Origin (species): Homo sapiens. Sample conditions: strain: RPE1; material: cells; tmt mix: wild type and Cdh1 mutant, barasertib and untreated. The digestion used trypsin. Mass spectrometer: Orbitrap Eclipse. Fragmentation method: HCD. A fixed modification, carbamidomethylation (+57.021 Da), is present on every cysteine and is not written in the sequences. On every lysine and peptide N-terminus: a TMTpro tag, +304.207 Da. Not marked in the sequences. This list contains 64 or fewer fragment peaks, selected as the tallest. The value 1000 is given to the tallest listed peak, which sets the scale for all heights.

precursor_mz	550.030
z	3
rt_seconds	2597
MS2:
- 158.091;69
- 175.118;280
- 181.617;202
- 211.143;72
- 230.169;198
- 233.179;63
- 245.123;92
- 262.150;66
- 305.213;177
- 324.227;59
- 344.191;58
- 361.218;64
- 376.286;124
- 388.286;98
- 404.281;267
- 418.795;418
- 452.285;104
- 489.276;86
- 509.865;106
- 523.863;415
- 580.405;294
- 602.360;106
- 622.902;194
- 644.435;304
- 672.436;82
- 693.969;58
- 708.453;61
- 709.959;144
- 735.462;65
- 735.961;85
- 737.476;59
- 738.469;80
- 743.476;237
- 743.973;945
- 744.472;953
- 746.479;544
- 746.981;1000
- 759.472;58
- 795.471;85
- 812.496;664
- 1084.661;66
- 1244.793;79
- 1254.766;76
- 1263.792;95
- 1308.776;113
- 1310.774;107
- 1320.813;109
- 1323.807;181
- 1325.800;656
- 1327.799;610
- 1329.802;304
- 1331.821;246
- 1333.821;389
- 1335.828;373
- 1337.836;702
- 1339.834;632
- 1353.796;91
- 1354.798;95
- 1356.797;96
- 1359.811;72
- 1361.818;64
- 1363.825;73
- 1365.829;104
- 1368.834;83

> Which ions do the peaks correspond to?
y1 +R 175.118 | y2 +S 262.150 | y3 +V 361.218 | y4 +Q 489.276 | y5 +L 602.360 | y7 +PL 812.496 | y8 +K 1244.793 | y8 2+ 622.902 | b1 +V 404.281 | b2 2+ +K 418.795 | b4 2+ +PL 523.863 | b5 2+ +L 580.405 | b6 2+ +Q 644.435 | b7 2+ +V 693.969 | y1-NH3 158.091 | y2-NH3 245.123 | y3-NH3 344.191 | y7-NH3 795.471 | a1 376.286 | internal PLL 324.227 | internal PLLQ 452.285 | intact tag 305.213

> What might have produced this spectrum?
1. VKPLLQVSR, 99%

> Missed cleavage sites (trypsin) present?
No.

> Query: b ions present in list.
b1, b2, b4, b5, b6 and b7.

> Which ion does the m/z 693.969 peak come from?
The ion b7 2+ accounts for m/z 693.969: the first 7 residues (VKPLLQV), charge 2+.

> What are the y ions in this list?
y1, y2, y3, y4, y5, y7 and y8.